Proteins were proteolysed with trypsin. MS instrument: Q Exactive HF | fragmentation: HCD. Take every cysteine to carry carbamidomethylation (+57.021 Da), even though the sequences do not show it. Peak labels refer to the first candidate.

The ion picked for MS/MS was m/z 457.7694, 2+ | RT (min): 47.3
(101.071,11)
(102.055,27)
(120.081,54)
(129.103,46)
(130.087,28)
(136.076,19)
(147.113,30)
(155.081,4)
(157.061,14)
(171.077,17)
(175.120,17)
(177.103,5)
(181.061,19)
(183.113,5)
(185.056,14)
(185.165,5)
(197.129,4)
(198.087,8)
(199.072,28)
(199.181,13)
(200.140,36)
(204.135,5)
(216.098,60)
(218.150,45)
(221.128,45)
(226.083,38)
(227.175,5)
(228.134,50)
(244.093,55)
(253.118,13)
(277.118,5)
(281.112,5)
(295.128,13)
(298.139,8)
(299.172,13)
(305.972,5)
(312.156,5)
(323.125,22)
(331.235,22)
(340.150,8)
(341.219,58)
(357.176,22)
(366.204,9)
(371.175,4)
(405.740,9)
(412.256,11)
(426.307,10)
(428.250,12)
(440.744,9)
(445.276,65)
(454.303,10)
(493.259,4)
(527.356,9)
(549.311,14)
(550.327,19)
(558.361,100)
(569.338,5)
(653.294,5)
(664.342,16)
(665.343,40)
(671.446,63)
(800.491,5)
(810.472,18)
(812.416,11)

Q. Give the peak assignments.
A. 147.113 y1, 218.150 y2, 331.235 y3, 445.276 y4, 558.361 y5, 671.446 y6, 800.491 y7, 244.093 b2, 357.176 b3, 129.103 y1-H2O, 130.087 y1-NH3, 200.140 y2-H2O, 428.250 y4-NH3, 226.083 b2-H2O, 340.150 b3-NH3, 216.098 a2, 199.181 int. LI-CO, 227.175 int. LI, 228.134 int. IN, 299.172 int. NIA, 341.219 int. LIN, 412.256 int. INIA, 454.303 int. LINI, 102.055 imm. E

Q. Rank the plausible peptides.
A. NELINIAK [0.99]

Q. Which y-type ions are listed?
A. y1, y2, y3, y4, y5, y6 and y7.

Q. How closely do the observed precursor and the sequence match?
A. Referenced to the computed m/z of 457.7689, the error is +1.1 ppm.